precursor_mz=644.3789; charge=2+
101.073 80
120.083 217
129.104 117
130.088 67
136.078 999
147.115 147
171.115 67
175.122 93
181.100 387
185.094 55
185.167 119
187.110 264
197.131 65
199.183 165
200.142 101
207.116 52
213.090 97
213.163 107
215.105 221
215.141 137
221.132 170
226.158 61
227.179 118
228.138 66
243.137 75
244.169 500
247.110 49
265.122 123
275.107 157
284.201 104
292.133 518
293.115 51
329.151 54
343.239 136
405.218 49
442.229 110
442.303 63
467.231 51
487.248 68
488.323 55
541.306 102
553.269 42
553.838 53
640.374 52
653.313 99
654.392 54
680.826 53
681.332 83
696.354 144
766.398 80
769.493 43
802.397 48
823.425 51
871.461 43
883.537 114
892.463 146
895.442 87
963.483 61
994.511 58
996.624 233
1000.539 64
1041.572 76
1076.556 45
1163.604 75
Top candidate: YQLNDVIVVPK
Posterior probability: 99%
Molecular formula: C60H98N14O17 | Calculated mass: 1286.7234 Da | Error: +15.4 ppm | Share of listed intensity explained: 41% | Backbone bonds with an ion: 6 of 10 | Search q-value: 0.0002
Peak annotations: Imm-Q 101.07, y1-H2O 129.10, y1-NH3 130.09, Imm-Y 136.08, y1 147.12, y2-H2O 226.16, y2 244.17, b2-NH3 275.11, b2 292.13, int(NDV) 329.15, y3 343.24, b3 405.22, y10-H2O^2 553.84, y7 769.49, y8 883.54, y9 996.62
Probable co-eluting peptide: EYVELWYER (2+, m/z 643.82): y1 175.12, b2 293.12, y3 467.23, y4 653.31, y5 766.40, y6 895.44, y7 994.51

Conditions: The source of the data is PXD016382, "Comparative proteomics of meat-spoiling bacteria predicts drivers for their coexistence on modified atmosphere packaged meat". Conditions of this sample: material: bacterial cells; medium: meat simulation medium; time: exponential growth phase. Proteolytic enzyme: trypsin. Spectra were recorded on Q Exactive HF-X using HCD fragmentation.